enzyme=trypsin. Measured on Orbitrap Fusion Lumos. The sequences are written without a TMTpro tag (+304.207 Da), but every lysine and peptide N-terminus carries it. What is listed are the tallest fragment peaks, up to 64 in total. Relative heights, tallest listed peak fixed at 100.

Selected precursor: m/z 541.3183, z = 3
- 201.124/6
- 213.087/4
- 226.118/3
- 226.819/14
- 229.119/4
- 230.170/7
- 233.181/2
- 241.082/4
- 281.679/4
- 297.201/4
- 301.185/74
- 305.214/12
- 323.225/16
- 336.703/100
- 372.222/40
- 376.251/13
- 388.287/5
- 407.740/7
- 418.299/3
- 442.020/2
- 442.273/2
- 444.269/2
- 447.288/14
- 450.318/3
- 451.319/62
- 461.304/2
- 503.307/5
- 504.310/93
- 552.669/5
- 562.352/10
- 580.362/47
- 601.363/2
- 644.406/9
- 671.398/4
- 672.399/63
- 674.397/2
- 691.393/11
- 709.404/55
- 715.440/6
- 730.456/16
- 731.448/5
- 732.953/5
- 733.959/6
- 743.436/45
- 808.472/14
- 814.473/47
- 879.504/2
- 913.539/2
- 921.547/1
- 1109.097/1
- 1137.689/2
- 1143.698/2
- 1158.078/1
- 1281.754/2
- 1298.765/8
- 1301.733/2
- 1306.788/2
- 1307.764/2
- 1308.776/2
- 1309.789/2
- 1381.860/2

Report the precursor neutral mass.
1620.933 Da, found by subtracting 1.00728 from the m/z and multiplying the difference by 3.

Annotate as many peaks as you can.
m/z 451.319: y1
m/z 580.362: y2
m/z 709.404: y3
m/z 808.472: y4
m/z 879.504: y5
m/z 376.251: b1
m/z 447.288: b2
m/z 504.310: b3
m/z 601.363: b4
m/z 672.399: b5
m/z 743.436: b6
m/z 814.473: b7
m/z 913.539: b8
m/z 562.352: y2-H2O
m/z 281.679: y2-H2O++
m/z 691.393: y3-H2O
m/z 644.406: a5
m/z 715.440: a6
m/z 201.124: int VE-CO
m/z 226.118: int AGP
m/z 229.119: int VE
m/z 305.214: cleaved tag

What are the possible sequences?
AAGPAAAVEEK
Assignment confidence: near certain

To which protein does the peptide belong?
Large ribosomal subunit protein bL12 (rplL, Q6MJ06), residues 43 to 53.

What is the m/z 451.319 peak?
That's y1 at m/z 451.319, in other words the last residue (K), charge 1+.

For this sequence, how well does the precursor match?
That is an error of -0.1 ppm, since the calculated m/z is 541.3183.